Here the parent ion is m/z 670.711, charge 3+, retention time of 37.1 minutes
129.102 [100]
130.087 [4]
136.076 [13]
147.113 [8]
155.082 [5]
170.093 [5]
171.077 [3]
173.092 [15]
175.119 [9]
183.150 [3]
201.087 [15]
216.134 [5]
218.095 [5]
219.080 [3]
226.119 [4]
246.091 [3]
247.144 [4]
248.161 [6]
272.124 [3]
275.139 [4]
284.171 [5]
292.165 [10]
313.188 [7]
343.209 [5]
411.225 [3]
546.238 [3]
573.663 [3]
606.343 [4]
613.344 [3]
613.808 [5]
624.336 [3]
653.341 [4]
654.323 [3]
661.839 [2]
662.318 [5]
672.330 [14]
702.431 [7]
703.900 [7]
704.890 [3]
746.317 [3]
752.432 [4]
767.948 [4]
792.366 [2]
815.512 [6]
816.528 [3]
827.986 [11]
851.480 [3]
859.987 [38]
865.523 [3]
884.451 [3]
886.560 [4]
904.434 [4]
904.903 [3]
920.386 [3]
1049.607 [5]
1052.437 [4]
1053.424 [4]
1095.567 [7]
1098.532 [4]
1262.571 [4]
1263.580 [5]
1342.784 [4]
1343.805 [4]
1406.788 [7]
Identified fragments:
- 136.076: imm Y
- 175.119: y1
- 275.139: b2-NH3
- 292.165: b2
- 313.188: int KPS
- 343.209: y6-NH3++
- 573.663: y15+++
- 702.431: y6
- 703.900: y12++
- 767.948: y13++
- 815.512: y7
- 827.986: y15-CH4SO++
- 851.480: y15-NH3++
- 859.987: y15++
- 886.560: y8
- 1049.607: y9
- 1342.784: y12-CH4SO
- 1406.788: y12
Ranking:
#1 YKPSKPIM[+15.9949]YALSNVVKR (prob. 99%)
Modifications: oxidation on M8; Theoretical neutral mass: 2009.1132 Da; Matched intensity: 32%; Neutral mass: 2009.111 Da

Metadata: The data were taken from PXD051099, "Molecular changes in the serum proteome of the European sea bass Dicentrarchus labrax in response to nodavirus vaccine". The sample is from Dicentrarchus labrax. The sample: material: blood serum. The digesting enzyme was trypsin. Which instrument? Orbitrap Exploris 480.